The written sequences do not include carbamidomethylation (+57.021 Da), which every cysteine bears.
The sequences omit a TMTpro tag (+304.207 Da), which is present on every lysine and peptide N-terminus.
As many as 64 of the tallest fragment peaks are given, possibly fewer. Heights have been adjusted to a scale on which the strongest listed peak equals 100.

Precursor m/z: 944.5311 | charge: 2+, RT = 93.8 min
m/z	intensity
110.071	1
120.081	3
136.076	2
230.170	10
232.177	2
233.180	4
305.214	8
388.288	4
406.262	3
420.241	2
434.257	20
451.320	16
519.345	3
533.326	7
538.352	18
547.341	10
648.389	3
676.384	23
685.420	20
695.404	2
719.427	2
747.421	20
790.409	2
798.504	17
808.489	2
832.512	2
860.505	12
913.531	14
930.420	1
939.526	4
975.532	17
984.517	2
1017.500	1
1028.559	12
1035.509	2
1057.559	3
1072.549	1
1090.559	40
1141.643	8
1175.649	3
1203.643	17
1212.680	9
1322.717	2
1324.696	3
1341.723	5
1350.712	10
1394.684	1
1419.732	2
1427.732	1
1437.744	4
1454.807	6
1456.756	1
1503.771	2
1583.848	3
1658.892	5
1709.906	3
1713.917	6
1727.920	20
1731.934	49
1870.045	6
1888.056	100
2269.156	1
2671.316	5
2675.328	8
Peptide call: ELEALDDIFSK
Assignment confidence: almost certain, 99%
Also possible: -
Elemental formula: C73[13C]14H140N14[15N]4O27 | Theoretical neutral mass: 1887.0486 Da | Matched intensity: 72% | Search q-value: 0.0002 | Protein: Neudesin (Nenf, Q6IUR5) | Observed mass: 1887.048 Da | Stretches of unproven order: none
Ion assignments: 120.081 immonium F; 305.214 whole tag; 406.262 a1; 434.257 b1; 451.320 y1; 519.345 a2; 538.352 y2; 547.341 b2; 648.389 a3; 676.384 b3; 685.420 y3; 719.427 a4; 747.421 b4; 798.504 y4; 832.512 a5; 860.505 b5; 913.531 y5; 975.532 b6; 1028.559 y6; 1072.549 b7-H2O; 1090.559 b7; 1141.643 y7; 1175.649 a8; 1203.643 b8; 1212.680 y8; 1322.717 a9; 1324.696 y9-NH3; 1341.723 y9; 1350.712 b9; 1419.732 b10-H2O; 1437.744 b10; 1454.807 y10; 1888.056 parent

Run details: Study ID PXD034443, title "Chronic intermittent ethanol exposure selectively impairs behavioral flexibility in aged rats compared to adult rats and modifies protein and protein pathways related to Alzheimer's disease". The sample originates from Rattus norvegicus. Conditions of this sample: material: hippocampus; time: young adult (8 weeks old at start); tmt mix: ethanol gavage and water gavage rats; fraction: 23. enzyme=trypsin. These spectra were measured on Q Exactive HF.